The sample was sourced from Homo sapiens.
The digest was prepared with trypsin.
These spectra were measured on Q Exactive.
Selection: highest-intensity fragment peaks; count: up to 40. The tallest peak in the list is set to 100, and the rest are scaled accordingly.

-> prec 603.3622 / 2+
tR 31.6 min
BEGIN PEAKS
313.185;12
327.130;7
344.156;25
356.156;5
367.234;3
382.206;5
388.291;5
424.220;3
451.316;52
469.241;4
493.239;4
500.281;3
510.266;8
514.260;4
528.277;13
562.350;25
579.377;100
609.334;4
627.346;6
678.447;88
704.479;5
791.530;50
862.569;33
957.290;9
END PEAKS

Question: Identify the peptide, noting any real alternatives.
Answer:
#1 SQQALVQK(+304.21)	very strong, 99%

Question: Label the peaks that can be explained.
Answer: int. QAL = 313.185 | b3-NH3+ = 327.130 | b3+ = 344.156 | y1+ = 451.316 | a5+ = 500.281 | b5-H2O+ = 510.266 | b5+ = 528.277 | y2-NH3+ = 562.350 | y2+ = 579.377 | b6-H2O+ = 609.334 | b6+ = 627.346 | y3+ = 678.447 | y4+ = 791.530 | y5+ = 862.569